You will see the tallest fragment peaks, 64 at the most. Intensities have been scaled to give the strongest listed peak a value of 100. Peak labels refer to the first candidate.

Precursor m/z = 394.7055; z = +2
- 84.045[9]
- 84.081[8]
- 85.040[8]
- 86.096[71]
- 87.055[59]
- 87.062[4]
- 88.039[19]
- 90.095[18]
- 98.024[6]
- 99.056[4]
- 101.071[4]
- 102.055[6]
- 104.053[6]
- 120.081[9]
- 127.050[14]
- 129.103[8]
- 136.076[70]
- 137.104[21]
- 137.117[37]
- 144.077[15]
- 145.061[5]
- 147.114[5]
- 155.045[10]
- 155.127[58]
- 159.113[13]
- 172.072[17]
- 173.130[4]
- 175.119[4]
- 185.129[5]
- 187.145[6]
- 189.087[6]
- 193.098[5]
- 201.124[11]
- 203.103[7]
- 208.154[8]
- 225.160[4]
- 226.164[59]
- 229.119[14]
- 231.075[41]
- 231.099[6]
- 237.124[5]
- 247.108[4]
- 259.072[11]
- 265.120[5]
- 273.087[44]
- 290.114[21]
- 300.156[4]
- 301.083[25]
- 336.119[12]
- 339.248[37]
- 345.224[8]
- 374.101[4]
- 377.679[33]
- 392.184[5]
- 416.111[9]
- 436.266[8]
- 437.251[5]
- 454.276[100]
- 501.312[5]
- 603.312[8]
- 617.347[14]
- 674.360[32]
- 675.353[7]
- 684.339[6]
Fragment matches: 155.127 y1; 226.164 y2; 339.248 y3; 454.276 y4; 674.360 y6; 172.072 b2; 137.117 y1-18; 208.154 y2-18; 436.266 y4-18; 437.251 y4-17; 155.045 b2-17; 87.055 a1; 144.077 a2; 185.129 internal LA; 201.124 internal DL-28; 229.119 internal DL; 300.156 internal DLA; 336.119 internal GYD; 392.184 internal YDL; 86.096 L/I immonium; 88.039 D immonium; 136.076 Y immonium
What it could be:
- NGYDLAK[+8.0142]: confident
Modified residues: a heavy SILAC label on K7
Theoretical neutral mass: 787.3956 Da
Error: +1.1 ppm
Backbone bonds with an ion: 6 of 6
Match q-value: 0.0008
Protein match: Metastasis-associated protein MTA2 (MTA2, O94776)
Residues: 241-247
Order not shown by the fragments: none

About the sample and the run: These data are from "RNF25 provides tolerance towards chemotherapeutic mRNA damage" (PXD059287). Sample species: Homo sapiens. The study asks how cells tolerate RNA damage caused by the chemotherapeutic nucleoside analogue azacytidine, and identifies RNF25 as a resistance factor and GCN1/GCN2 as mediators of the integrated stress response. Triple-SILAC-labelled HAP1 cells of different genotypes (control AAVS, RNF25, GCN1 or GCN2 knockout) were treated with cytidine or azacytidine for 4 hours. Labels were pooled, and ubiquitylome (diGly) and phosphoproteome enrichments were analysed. Recorded for this sample: strain: HAP1; material: cells; dose: 5 µM; time: 4 hours; extract: diGly (ubiquitin remnant) peptide enrichment. Proteolysis was carried out with trypsin. MS/MS on Q Exactive Plus, fragmentation by HCD.